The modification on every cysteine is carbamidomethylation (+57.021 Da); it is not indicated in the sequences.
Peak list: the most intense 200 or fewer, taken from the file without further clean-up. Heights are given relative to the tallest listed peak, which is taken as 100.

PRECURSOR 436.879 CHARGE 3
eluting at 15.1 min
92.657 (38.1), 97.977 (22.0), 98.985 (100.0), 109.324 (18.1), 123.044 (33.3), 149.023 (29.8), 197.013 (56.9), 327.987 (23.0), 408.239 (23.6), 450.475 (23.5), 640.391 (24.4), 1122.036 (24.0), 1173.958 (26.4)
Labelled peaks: no assignments
Rank 1: DEELFQMQIR
ID confidence: 60%
Observed mass: 1307.615 Da

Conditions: Species of origin: Homo sapiens. The sample: strain: MO3.13 oligodendroglial cell line; material: cells; treatment: untreated control; medium: DMEM high glucose with 10% FBS. Digest: trypsin. The fragmentation method was HCD, and the measurements were made on Q Exactive.